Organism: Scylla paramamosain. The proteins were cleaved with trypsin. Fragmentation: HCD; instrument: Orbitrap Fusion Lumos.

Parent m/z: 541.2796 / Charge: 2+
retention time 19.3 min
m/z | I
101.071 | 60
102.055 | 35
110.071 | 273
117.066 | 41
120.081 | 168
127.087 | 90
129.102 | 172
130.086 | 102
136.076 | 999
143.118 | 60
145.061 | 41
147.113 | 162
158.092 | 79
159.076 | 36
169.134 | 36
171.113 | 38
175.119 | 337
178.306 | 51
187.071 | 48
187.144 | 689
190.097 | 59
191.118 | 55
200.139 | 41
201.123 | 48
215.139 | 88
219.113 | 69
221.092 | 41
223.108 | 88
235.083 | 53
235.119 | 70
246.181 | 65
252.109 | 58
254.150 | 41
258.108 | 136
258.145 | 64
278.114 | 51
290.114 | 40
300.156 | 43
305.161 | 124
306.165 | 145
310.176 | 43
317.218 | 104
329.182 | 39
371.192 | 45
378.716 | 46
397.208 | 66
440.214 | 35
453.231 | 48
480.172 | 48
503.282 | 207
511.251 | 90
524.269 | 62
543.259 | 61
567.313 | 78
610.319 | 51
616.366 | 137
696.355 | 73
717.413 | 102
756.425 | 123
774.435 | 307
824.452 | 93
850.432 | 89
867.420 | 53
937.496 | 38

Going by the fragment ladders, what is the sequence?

Precursor m/z 541.2796, charge 2+, neutral mass 1080.545 Da.

y ladder, starting at 19.018 for water plus a proton, read from the C-terminus:
y1 147.113: +128.095 = K
y2 246.181: +99.068 = V
y3 317.218: +71.037 = A
y ion 503.282: +186.064 = a gap that fits W, or A + D, or E + G (order open)
y ion 616.366: +113.084 = L/I
y ion 717.413: +101.047 = T
y ion 774.435: +57.022 = G
y ion 937.496: +163.061 = Y
Interval from the last y ion to the full peptide (MH+): 144.06 = a gap that fits G + S (order open)

Combined: (144.06 Da)YGTL(186.064 Da)AVK. These steps give only the mass of each gap. I and L are not distinguished.

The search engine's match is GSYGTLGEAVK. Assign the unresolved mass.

GS weighs 144.053, for the gap of 144.06.
GE weighs 186.064, for the gap of 186.064.
Whole peptide: calculated 1080.545 Da, measured 1080.545.

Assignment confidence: 0.99
Ion assignments: 136.076 imm Y, 774.435 y8, 503.282 y5, 129.102 y1-H2O, 147.113 y1, 616.366 y6, 258.108 internal GEA, 756.425 y8-H2O, 317.218 y3, 717.413 y7, 130.086 y1-NH3, 246.181 y2, 378.716 y8-H2O++, 371.192 internal LGEA, 300.156 internal LGE, 117.066 a2, 145.061 b2, 290.114 b3-H2O, 329.182 internal GTLG, 937.496 y9, 102.055 imm E